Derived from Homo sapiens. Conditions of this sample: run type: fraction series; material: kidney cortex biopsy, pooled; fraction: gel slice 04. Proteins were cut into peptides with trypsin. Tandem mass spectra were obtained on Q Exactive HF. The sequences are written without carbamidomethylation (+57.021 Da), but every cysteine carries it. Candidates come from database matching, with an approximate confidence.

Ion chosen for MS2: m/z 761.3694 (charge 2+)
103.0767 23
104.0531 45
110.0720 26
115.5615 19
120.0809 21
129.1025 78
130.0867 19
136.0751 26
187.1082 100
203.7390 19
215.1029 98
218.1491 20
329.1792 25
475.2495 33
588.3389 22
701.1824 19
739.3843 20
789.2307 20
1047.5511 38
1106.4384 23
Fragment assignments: 218.1491 is y2 +AK; 475.2495 is y4 +QE; 588.3389 is y5 +I; 1047.5511 is y10; 215.1029 is b2 +DV; 129.1025 is y1-H2O; 130.0867 is y1-NH3; 329.1792 is y3-H2O; 187.1082 is a2; 104.0531 is imm(M)
Putative peptide: DVMEGSAMLIQEAK
Probability: 0.90
Mass error: +1.8 ppm | Share of listed intensity explained: 69% | Bond coverage: 5 of 13 | Taxon: Homo sapiens | Precursor neutral mass: 1520.724 Da